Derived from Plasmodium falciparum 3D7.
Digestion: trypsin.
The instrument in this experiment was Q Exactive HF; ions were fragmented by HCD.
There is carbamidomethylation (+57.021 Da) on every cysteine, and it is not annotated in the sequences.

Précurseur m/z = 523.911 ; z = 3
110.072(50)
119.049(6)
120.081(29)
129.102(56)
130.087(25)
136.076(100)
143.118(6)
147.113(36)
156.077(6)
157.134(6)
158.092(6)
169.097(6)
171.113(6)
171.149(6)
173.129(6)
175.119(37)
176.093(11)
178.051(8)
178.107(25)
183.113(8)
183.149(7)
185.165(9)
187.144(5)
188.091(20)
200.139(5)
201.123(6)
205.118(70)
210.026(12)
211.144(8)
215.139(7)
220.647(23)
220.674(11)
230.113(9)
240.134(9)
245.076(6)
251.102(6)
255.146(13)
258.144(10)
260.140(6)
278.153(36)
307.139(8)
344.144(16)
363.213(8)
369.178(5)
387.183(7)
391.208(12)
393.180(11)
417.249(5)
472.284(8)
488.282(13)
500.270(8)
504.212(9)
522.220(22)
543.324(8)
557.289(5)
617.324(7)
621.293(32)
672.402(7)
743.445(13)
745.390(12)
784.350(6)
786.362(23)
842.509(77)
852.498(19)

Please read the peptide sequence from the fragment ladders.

Precursor at m/z 523.911 and 3+, hence neutral mass 1568.711 Da.

y series, reading in from the C-terminus, initial value water plus a proton (19.018):
y1 147.113: +128.095 = K
y2 278.153: +131.040 = M
y3 393.180: +115.027 = D
y4 522.220: +129.040 = E
y5 621.293: +99.073 = V
y6 784.350: +163.057 = Y
Beyond the last y ion, up to the whole peptide (MH+): 785.37 = unidentified residues

Series: b; read from: N-terminus; start: a proton (1.007):
b2 258.144: +257.137 = a gap that may be E + K, or R + T (this step gives no order)
b3 387.183: +129.039 = E
b4 500.270: +113.087 = L/I
b5 557.289: +57.019 = G
b7 786.362: +229.073 = a gap that may be D + N (this step gives no order)

That gives [257.137]ELG[229.073]YVEDMK; these steps do not settle the rest. Each L may be isoleucine.

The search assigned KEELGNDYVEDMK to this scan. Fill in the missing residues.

- KE: calculated 257.138, observed 257.137
- ND: calculated 229.070, observed 229.073
Its calculated mass is 1568.703 Da, and the precursor gives 1568.711.

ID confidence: 99%
Peak assignments:
- 136.08: immonium Y
- 129.10: y1-H2O
- 278.15: y2
- 147.11: y1
- 621.29: y5
- 130.09: y1-NH3
- 786.36: b7
- 522.22: y4
- 188.09: y3-H2O++
- 344.14: int(VED)
- 393.18: y3
- 258.14: b2
- 240.13: b2-H2O
- 504.21: y4-H2O
- 500.27: b4
- 387.18: b3
- 260.14: y2-H2O
- 784.35: y6
- 557.29: b5
- 369.18: b3-H2O